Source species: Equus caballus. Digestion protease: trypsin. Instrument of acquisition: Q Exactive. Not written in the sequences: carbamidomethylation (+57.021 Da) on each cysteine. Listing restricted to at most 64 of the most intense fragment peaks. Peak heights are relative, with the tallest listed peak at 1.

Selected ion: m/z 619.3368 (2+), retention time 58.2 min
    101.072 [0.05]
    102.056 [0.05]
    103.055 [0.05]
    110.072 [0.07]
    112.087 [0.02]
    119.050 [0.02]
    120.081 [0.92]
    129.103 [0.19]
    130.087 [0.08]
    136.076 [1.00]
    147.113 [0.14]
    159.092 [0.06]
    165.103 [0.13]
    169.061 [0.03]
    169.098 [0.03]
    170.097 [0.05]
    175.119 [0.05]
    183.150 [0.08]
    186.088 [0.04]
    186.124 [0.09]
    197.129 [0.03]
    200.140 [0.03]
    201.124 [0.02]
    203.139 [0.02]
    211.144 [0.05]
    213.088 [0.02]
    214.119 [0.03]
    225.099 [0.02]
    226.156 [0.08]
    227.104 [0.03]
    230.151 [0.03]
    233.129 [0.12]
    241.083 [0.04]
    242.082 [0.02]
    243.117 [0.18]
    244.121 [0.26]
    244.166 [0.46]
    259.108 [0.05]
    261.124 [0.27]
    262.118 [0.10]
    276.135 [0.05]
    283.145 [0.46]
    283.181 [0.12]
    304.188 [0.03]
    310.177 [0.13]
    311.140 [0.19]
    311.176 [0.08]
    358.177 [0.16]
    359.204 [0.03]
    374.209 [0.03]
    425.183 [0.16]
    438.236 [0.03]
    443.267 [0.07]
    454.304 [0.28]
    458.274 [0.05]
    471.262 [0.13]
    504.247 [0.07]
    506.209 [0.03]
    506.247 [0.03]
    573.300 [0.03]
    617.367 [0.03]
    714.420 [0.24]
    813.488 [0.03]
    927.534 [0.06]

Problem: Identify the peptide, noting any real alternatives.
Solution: YFNVPYPLPK (very strong)

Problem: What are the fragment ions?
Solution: 120.08 imm(F), 129.10 y1-H2O, 130.09 y1-NH3, 136.08 imm(Y), 147.11 y1, 183.15 internal-PL-CO, 186.12 internal-NV-CO, 197.13 internal-VP, 211.14 internal-PL, 214.12 internal-NV, 226.16 y2-H2O, 233.13 internal-PY-CO, 244.17 y2, 261.12 internal-PY, 262.12 internal-FN, 283.15 a2, 311.14 b2, 358.18 internal-PYP, 374.21 internal-YPL, 425.18 b3, 454.30 y4, 471.26 internal-PYPL, 617.37 y5, 714.42 y6, 813.49 y7, 927.53 y8